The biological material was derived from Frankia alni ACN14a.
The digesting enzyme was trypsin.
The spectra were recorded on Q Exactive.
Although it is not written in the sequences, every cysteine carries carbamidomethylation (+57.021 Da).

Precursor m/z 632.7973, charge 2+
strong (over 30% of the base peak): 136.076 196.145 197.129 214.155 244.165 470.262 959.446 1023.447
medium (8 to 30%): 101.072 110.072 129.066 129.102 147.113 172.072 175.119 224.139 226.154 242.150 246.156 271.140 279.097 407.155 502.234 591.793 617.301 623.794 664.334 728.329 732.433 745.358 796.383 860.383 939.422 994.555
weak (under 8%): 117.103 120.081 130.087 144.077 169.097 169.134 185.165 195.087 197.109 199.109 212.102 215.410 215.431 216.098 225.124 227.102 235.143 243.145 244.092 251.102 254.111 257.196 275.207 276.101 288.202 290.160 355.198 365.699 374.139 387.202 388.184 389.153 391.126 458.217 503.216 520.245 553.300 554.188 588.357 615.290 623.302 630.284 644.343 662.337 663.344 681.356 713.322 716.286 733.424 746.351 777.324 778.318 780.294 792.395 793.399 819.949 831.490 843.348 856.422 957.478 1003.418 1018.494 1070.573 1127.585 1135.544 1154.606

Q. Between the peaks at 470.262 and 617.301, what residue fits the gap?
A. Gap 147.039: methionine (M) with oxidation, residue mass 147.035.

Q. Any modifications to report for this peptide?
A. Yes. To report: oxidation on M6.

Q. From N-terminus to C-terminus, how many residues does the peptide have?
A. Its length is 10 residues.

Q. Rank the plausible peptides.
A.
  QIYDQM[Oxidation]PEPK (prob. 99%)

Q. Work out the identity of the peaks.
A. {"101.072": "a1+", "129.102": "y1-H2O+", "130.087": "y1-NH3+", "136.076": "Imm-Y", "147.113": "y1+", "199.109": "PE-CO internal", "214.155": "a2+", "216.098": "DQ-CO internal", "224.139": "b2-H2O+", "225.124": "b2-NH3+", "226.154": "y2-H2O+", "227.102": "PE internal", "242.150": "b2+", "244.092": "DQ internal", "244.165": "y2+", "251.102": "YD-CO internal", "276.101": "QM[Oxidation] internal", "279.097": "YD internal", "355.198": "y3-H2O+", "374.139": "M[Oxidation]PE internal", "387.202": "b3-H2O+", "388.184": "b3-NH3+", "391.126": "DQM[Oxidation] internal", "407.155": "YDQ internal", "470.262": "y4+", "502.234": "b4-H2O+", "503.216": "b4-NH3+", "520.245": "b4+", "553.300": "y5-CH4SO+", "554.188": "YDQM[Oxidation] internal", "617.301": "y5+", "623.794": "parent-H2O++", "630.284": "b5-H2O+", "681.356": "y6-CH4SO+", "728.329": "y6-NH3+", "745.358": "y6+", "777.324": "b6-H2O+", "796.383": "y7-CH4SO+", "860.383": "y7+", "959.446": "y8-CH4SO+", "1003.418": "b8-H2O+", "1023.447": "y8+"}

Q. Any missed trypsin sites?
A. Missed sites: 0.

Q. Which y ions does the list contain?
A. y1, y2, y4, y5, y6, y7 and y8.